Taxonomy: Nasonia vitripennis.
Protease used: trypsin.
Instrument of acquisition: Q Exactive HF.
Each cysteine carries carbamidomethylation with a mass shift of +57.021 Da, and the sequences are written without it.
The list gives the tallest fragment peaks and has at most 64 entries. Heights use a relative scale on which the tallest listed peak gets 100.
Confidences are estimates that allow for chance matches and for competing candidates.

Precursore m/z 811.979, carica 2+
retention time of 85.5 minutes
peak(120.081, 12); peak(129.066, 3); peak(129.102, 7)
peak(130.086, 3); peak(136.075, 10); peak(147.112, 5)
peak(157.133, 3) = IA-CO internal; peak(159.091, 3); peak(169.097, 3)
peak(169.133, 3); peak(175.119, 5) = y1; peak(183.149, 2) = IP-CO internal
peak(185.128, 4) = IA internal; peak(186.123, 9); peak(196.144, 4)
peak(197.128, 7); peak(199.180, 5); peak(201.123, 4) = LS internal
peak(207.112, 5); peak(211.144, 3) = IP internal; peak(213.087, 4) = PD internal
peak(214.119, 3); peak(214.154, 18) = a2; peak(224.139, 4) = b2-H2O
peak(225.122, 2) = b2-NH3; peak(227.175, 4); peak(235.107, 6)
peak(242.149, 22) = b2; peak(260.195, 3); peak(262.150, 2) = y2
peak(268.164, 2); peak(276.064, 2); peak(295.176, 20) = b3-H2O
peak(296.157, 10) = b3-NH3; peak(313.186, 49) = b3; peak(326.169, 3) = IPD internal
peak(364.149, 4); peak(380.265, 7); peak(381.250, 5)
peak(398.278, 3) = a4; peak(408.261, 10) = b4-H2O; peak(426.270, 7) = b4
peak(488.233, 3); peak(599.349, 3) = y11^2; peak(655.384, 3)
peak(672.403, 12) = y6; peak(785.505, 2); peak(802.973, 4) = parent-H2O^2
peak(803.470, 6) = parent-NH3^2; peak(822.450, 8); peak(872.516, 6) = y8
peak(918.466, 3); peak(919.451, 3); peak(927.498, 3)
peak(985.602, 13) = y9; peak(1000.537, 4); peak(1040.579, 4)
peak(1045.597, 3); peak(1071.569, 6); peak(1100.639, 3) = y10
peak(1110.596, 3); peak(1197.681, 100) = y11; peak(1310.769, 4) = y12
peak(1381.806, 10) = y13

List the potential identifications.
{"QIAIPDLSLPLSLSR": "99%"}

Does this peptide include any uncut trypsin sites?
No missed sites.

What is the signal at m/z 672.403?
Assignment for m/z 672.403: y6, i.e. the last 6 residues (PLSLSR), charge 1+.

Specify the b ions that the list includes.
b2, b3 and b4.